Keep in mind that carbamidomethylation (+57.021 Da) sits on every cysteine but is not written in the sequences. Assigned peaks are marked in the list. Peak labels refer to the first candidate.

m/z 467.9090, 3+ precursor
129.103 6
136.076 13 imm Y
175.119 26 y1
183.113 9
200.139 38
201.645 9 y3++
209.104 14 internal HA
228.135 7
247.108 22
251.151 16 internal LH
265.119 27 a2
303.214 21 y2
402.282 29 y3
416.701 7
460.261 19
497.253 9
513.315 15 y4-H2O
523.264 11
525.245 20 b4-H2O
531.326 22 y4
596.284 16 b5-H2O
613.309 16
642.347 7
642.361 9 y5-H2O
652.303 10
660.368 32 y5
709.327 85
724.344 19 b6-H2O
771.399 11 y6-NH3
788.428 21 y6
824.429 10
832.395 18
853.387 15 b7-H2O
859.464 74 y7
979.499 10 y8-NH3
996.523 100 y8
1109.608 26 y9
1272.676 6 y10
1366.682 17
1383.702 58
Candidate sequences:
- EYLHAQEEVKR: very strong
Molecular formula: C61H96N18O20; Precursor error: +0.2 ppm; Matched intensity: 61%; Neutral mass: 1400.705 Da; Residues the ladder does not order: none

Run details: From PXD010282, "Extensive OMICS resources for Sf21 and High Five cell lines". Species listed for the study: Spodoptera frugiperda and Trichoplusia ni. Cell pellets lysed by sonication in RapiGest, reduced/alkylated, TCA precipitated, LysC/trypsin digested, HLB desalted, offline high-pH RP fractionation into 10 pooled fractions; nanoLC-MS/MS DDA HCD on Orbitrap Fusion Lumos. Experimental condition: strain: High Five; material: cells; extract: tryptic peptides, high pH reversed-phase prefractionated; method: MaxQuant Andromeda peak list, HCD FTMS. Proteolytic enzyme: trypsin. The peak lists were processed by MaxQuant, which moves fragments of known charge to their 1+ m/z.